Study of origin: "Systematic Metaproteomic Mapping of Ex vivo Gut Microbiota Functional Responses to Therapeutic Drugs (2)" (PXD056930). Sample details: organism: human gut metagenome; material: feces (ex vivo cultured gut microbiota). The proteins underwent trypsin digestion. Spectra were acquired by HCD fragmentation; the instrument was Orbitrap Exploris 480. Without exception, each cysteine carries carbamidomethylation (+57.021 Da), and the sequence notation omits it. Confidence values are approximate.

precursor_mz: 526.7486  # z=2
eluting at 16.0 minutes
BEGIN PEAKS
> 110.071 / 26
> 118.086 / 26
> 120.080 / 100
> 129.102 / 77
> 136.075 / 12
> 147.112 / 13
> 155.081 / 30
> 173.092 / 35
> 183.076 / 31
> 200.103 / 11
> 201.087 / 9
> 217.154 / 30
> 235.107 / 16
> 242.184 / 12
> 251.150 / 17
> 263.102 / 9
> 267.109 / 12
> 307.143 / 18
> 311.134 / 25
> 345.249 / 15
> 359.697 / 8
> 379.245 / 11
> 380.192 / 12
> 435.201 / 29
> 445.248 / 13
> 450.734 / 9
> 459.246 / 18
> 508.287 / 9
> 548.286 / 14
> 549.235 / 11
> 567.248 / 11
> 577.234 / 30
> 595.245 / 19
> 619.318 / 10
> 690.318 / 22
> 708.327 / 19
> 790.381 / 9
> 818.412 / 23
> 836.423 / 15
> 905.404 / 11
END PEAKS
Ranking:
* FDNQLGACK, 0.90
Elemental formula: C44H69N13O15S | Calculated mass: 1051.4757 Da | Mass error: +6.6 ppm | Share of listed intensity explained: 36% | Bonds covered: 6 of 8 | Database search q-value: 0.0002 | Stretches of unproven order: N3-Q4, G6-A7
Peak annotations:
BEGIN PEAKS
> 110.071 / 26 "?"
> 118.086 / 26 "?"
> 120.080 / 100 "imm. F"
> 129.102 / 77 "y_1-H2O"
> 136.075 / 12 "?"
> 147.112 / 13 "y_1"
> 155.081 / 30 "?"
> 173.092 / 35 "?"
> 183.076 / 31 "?"
> 200.103 / 11 "?"
> 201.087 / 9 "?"
> 217.154 / 30 "?"
> 235.107 / 16 "a_2"
> 242.184 / 12 "?"
> 251.150 / 17 "?"
> 263.102 / 9 "b_2"
> 267.109 / 12 "?"
> 307.143 / 18 "y_2"
> 311.134 / 25 "?"
> 345.249 / 15 "?"
> 359.697 / 8 "?"
> 379.245 / 11 "?"
> 380.192 / 12 "?"
> 435.201 / 29 "y_4"
> 445.248 / 13 "?"
> 450.734 / 9 "?"
> 459.246 / 18 "?"
> 508.287 / 9 "?"
> 548.286 / 14 "y_5"
> 549.235 / 11 "?"
> 567.248 / 11 "?"
> 577.234 / 30 "?"
> 595.245 / 19 "?"
> 619.318 / 10 "?"
> 690.318 / 22 "?"
> 708.327 / 19 "?"
> 790.381 / 9 "y_7"
> 818.412 / 23 "?"
> 836.423 / 15 "?"
> 905.404 / 11 "y_8"
END PEAKS